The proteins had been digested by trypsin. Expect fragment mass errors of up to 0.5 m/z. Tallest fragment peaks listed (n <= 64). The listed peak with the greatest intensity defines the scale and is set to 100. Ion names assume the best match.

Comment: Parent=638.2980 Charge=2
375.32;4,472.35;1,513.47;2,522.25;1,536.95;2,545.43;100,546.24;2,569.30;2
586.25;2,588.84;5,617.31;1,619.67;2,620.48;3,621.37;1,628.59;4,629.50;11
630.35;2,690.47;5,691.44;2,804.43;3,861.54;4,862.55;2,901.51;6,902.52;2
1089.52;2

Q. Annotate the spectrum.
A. 375.32 (y3+ +PMK) | 690.47 (y6+ +PAM[Oxidation]) | 804.43 (y7+ +N) | 861.54 (y8+ +G) | 545.43 (y10++ +PM) | 588.84 (y11++ +S) | 472.35 (b5+) | 586.25 (b6+ +N) | 901.51 (b9+ +PAM[Oxidation]) | 629.50 (prec-H2O++) | 691.44 (y6+ 13C) | 862.55 (y8+ 13C) | 902.52 (b9+ 13C)

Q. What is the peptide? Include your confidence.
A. VSPMGNPAM[Oxidation]PMK [almost certain, 98%]

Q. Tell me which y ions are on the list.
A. y3, y6, y7, y8, y10 and y11.

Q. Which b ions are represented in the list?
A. b5, b6 and b9.